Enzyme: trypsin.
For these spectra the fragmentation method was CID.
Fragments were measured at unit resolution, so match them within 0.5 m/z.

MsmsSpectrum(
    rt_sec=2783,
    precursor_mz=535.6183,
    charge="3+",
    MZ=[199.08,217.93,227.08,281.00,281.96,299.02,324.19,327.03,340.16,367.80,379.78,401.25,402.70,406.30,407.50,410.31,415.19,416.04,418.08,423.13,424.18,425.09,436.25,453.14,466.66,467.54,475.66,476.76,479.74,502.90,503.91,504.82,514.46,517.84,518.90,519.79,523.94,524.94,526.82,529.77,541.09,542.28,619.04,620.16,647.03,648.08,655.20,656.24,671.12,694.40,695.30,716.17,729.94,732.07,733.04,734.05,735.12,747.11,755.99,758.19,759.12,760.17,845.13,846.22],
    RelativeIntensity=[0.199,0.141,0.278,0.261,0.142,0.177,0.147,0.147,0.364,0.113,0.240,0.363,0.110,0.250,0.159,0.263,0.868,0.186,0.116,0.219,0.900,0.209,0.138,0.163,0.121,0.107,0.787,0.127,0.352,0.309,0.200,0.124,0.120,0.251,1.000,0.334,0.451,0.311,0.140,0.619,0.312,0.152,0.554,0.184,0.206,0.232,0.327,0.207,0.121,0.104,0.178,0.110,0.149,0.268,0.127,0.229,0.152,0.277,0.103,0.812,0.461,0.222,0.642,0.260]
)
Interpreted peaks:
* 217.93 = y2 +AK
* 541.09 = y5 +PII
* 655.20 = y6 +N
* 758.19 = y7 +C
* 379.78 = y7^2
* 436.25 = y8^2 +I
* 479.74 = y9^2 +S
* 647.03 = b5
* 324.19 = b5^2
* 734.05 = b6 +S
* 424.18 = b7^2 +I
* 475.66 = b8^2 +C
* 694.40 = b12^2
* 716.17 = b6-18
* 529.77 = precursor-18^3
* 542.28 = y5 13C
* 759.12 = y7 13C
Rank 1: M[Oxidation]KELESICNPIIAK (confidence 50%); or M[Oxidation]KELESLCNPIIAK (confidence 50%)
Neutral mass: 1603.833 Da